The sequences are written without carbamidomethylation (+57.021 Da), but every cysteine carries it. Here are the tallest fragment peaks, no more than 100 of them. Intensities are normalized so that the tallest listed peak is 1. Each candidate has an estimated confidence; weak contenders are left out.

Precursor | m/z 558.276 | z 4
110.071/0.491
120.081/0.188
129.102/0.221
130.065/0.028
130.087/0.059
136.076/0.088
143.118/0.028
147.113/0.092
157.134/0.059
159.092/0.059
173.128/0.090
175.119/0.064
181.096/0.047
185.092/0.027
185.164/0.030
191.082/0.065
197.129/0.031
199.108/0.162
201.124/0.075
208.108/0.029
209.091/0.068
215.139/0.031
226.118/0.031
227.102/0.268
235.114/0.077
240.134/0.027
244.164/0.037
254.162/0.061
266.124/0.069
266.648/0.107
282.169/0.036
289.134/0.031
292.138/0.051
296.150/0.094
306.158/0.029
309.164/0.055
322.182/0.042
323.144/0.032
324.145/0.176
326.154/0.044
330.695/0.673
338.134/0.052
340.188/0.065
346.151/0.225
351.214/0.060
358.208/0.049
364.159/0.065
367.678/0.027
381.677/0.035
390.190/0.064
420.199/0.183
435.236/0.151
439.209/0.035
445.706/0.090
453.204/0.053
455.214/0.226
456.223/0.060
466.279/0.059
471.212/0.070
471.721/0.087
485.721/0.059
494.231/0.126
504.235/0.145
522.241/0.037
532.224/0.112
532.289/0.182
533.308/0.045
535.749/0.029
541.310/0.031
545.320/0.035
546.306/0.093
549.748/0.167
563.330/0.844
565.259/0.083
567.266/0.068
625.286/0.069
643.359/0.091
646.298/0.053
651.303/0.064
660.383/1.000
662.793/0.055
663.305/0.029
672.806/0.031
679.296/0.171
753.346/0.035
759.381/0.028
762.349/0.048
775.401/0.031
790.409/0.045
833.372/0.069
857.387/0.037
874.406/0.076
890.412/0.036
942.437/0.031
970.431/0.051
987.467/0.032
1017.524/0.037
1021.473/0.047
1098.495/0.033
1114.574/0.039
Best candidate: EPHWFPGHQPELDPPRYK (99%)
Mods: none | Calculated monoisotopic mass: 2229.0756 Da | Explained intensity: 70% | Bonds covered: 9 of 17 | Observed mass: 2229.075 Da
Fragment matches: 110.071 Imm-H | 120.081 Imm-F | 129.102 y(1)-H2O | 130.087 y(1)-NH3 | 136.076 Imm-Y | 147.113 y(1) | 159.092 Imm-W | 199.108 a(2) | 209.091 b(2)-H2O | 226.118 internal QP | 227.102 b(2) | 254.162 internal PR | 266.124 internal HQ | 282.169 y(4)^2+ | 292.138 internal PGH | 296.150 internal HW-CO | 322.182 y(5)-NH3^2+ | 323.144 internal GHQ | 324.145 internal HW | 330.695 y(5)^2+ | 340.188 internal PEL | 346.151 b(3)-H2O | 351.214 internal PPR | 364.159 b(3) | 420.199 internal PGHQ | 439.209 internal FPGH | 455.214 internal PELD | 466.279 y(3) | 471.212 internal HWF | 485.721 b(8)-H2O^2+ | 532.224 b(4)-H2O | 545.320 y(4)-H2O | 546.306 y(4)-NH3 | 549.748 b(9)-H2O^2+ | 563.330 y(4) | 643.359 y(5)-NH3 | 646.298 internal PGHQPE | 660.383 y(5) | 662.793 b(11)-H2O^2+ | 679.296 b(5)-H2O | 775.401 y(6) | 833.372 b(7)-H2O | 874.406 b(15)-NH3^2+ | 970.431 b(8)-H2O | 1017.524 y(8) | 1098.495 b(9)-H2O | 1114.574 y(9)

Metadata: Recorded for this sample: run type: standard. Precursors were fragmented using HCD. Sample: chemically synthesised peptides.